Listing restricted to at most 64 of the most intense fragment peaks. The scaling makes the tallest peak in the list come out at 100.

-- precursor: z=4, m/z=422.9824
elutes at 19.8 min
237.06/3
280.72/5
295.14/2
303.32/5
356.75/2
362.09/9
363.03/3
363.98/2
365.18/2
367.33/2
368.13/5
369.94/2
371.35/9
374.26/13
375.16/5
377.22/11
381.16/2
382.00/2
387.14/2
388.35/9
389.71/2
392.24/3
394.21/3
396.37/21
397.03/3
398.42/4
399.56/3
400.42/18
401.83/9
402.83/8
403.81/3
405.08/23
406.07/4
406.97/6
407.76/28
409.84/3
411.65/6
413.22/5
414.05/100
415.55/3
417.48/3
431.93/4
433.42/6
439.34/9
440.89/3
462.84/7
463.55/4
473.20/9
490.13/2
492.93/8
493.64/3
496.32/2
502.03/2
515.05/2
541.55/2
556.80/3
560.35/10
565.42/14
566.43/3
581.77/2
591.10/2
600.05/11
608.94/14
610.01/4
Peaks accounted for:
ion	m/z
y3	374.26
y4	473.20
y5	560.35
b10++	565.42
b11++	608.94
b12+++	439.34
b4 or b7++	414.05
y3 isotope	375.16
Best candidate: KSVVHLYNSTSVAQR
Confidence: confident, 99%
Mods: none
Formula: C73H121N23O23
Calculated monoisotopic mass: 1687.9006 Da
Error: -0.0 ppm
Cleavages seen: 3 of 14
Protein: 2-isopropylmalate synthase (leuA, A0AAC9QT71)

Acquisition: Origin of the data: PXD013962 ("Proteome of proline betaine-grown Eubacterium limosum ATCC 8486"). Biological source: Eubacterium limosum. Anaerobic cultures harvested at OD600 0.45; cryogrinding, RIPA and urea/thiourea lysis, TCA precipitation, trypsin digestion; 2D LC (high-pH C18, 8 fractions, then low-pH C18) on Orbitrap Fusion with CID/ETD ion-trap MS2. Conditions of this sample: strain: ATCC 8486; material: cells; medium: defined medium with 50 mM proline betaine; treatment: growth substrate proline betaine. The peptides come from proteins digested with trypsin. For these measurements the instrument was Orbitrap Fusion. Fragments were measured at unit resolution, so match them within 0.5 m/z.